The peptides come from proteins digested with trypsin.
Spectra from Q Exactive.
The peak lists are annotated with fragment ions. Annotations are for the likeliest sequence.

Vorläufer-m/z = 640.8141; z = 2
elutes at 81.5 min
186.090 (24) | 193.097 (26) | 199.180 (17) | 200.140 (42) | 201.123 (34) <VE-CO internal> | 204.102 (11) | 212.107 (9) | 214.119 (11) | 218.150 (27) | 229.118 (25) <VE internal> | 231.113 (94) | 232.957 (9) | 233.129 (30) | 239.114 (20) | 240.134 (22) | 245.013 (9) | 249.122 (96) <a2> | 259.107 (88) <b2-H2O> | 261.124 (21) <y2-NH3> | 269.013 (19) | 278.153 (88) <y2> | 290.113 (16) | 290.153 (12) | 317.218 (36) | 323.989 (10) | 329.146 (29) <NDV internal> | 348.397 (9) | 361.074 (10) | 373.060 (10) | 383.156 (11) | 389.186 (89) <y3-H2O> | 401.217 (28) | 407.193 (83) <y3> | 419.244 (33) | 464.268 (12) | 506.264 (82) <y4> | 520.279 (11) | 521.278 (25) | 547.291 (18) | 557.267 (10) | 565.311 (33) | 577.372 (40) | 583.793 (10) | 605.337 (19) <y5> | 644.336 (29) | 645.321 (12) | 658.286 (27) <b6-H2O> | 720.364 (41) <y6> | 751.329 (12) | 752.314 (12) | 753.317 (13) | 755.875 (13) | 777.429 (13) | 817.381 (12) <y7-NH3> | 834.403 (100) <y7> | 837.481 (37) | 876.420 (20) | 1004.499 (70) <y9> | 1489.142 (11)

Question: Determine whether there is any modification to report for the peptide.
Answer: No, none to report.

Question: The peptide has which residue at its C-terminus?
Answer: Lysine [K].

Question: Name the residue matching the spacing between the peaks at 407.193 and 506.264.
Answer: The observed gap, 99.071, agrees with the residue mass of valine (V), 99.068.

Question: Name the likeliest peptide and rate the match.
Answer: EFGLNDVVEMK [confident, 99%]